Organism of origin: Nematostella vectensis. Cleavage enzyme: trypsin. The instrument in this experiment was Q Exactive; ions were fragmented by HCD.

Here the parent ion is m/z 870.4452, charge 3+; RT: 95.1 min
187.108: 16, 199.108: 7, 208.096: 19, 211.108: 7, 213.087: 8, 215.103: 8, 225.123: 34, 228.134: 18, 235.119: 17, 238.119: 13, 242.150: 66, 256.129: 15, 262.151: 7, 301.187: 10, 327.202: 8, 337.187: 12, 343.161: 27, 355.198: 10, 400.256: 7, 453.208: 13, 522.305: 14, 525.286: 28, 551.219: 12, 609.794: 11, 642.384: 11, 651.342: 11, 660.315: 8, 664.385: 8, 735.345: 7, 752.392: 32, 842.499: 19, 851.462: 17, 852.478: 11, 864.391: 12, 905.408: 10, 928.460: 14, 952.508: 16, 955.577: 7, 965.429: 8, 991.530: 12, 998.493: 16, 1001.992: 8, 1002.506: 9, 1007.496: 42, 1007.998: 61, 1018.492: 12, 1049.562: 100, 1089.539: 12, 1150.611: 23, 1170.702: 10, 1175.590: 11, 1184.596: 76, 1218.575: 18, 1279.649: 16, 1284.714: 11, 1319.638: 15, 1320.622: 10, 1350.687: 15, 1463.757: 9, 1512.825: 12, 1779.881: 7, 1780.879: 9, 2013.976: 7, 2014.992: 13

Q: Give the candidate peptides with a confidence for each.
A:
* LQPASVPHSNDLAETPTVTEFISR 99%

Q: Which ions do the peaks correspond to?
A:
1049.56,y9+
1184.60,y22++
242.15,b2+
1008.00,y18++ isotope
1007.50,y18++
225.12,b2-NH3+
752.39,y6+
525.29,y9++
343.16,NDL internal
1150.61,y10+
235.12,PH internal
851.46,y7+
187.11,SV internal
1279.65,y11+
998.49,y18-H2O++
952.51,y8+
256.13,PAS internal
1350.69,y12+
522.31,y4+
238.12,PAS-H2O internal
2014.99,y18+ isotope
551.22,PHSND internal
1175.59,y22-H2O++
651.34,y5+
355.20,PASV internal
1780.88,y16+ isotope
1463.76,y13+
2013.98,y18+
1779.88,y16+
262.15,y2+
199.11,TP internal

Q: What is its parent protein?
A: Aryl hydrocarbon receptor nuclear translocator (NEMVEDRAFT_v1g116698, A7SFT2), residues 249 to 272.